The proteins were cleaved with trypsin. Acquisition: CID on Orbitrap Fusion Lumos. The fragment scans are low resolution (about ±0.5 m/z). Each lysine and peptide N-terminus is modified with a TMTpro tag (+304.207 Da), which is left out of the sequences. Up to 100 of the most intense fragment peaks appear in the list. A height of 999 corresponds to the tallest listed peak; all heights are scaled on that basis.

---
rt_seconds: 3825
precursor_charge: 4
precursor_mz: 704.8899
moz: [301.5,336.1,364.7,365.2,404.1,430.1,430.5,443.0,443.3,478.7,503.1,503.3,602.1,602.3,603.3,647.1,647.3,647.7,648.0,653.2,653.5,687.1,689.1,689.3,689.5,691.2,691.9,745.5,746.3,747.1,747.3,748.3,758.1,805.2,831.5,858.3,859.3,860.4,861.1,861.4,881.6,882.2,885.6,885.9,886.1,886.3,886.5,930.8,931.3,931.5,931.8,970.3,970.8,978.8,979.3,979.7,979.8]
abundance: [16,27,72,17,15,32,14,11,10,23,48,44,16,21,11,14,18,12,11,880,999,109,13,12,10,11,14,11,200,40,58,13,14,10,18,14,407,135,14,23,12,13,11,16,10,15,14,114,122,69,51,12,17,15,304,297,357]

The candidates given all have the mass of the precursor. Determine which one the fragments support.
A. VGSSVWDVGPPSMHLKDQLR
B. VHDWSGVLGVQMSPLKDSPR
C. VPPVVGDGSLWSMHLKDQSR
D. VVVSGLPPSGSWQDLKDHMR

It is D, VVVSGLPPSGSWQDLKDHMR. Matching the b and y ions to the spectrum gives 3 for A, 4 for B, 3 for C and 14 for D.

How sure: 0.99
Interpreted peaks:
- 931.3: y13++
- 979.8: y14++ +P
- 653.5: y14+++
- 503.1: b2 +VV
- 602.3: b3 +V
- 746.3: b5 +SG
- 859.3: b6 +L
- 430.1: b6++
- 478.7: b7++ +P
- 603.3: b3 isotope
- 860.4: b6 isotope